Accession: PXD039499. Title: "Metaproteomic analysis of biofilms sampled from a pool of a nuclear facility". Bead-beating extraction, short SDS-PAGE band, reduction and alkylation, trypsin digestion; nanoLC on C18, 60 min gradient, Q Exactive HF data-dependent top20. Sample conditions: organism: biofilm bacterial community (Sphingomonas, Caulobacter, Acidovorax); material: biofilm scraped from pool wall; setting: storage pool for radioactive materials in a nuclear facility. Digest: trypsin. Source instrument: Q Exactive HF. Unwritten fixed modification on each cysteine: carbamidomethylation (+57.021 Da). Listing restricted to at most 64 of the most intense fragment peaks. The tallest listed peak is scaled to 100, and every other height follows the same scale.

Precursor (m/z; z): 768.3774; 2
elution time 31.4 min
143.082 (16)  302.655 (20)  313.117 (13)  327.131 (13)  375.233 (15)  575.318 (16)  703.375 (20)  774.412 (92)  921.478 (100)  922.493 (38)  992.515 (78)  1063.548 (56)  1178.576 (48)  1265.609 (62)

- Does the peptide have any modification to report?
  Modifications to report: none.

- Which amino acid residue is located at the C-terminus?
  Arginine, R.

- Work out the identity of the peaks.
  m/z 375.233: y3+
m/z 575.318: y5+
m/z 703.375: y6+
m/z 774.412: y7+
m/z 921.478: y8+
m/z 992.515: y9+
m/z 1063.548: y10+
m/z 1178.576: y11+
m/z 1265.609: y12+
m/z 143.082: b2+

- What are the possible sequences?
  AAQSDAAFAQAEVTR
P(correct): 99%

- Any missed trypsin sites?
  No missed cleavages.

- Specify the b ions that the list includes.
  b2.

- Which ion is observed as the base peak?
  Peak at m/z 921.478, assigned y8+: the last 8 residues (FAQAEVTR), charge 1+.

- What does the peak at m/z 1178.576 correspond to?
  m/z 1178.576 is y11+: the last 11 residues (DAAFAQAEVTR), charge 1+.